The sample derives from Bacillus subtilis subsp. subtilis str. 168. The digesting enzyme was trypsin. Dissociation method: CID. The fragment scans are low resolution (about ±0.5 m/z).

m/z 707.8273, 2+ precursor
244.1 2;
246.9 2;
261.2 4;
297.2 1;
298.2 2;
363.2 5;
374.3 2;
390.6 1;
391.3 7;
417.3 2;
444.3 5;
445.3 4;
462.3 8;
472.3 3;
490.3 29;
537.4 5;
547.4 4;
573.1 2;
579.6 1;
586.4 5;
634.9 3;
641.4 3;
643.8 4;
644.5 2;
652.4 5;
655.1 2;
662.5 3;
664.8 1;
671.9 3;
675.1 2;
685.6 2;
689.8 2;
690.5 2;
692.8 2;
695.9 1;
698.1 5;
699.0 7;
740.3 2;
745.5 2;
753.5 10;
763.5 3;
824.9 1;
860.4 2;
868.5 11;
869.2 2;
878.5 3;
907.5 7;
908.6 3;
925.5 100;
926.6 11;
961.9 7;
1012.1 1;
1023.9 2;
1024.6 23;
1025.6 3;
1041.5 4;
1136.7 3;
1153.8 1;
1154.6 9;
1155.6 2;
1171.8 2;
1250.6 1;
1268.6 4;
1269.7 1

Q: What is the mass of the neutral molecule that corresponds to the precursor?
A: The expression (m/z − 1.00728) × 2 evaluates to 1413.640 Da.

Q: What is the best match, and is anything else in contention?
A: GADFVGDTDYINK (near certain)

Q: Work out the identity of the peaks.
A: y(2) = 261.2; y(4) = 537.4; y(5) = 652.4; y(6) = 753.5; y(7) = 868.5; y(8) = 925.5; y(9) = 1024.6; y(10) = 1171.8; y(10)(2+) = 586.4; y(11)(2+) = 643.8; b(4) = 391.3; b(5) = 490.3; b(6) = 547.4; b(7) = 662.5; b(8) = 763.5; b(9) = 878.5; b(10) = 1041.5; b(11) = 1154.6; y(8)-H2O = 907.5; b(5)-H2O = 472.3; b(11)-H2O = 1136.7; a(4) = 363.2; a(5) = 462.3; prec-H2O(2+) = 699.0; y(8)-H2O iso1 = 908.6; y(8) iso1 = 926.6; y(9) iso1 = 1025.6; b(11) iso1 = 1155.6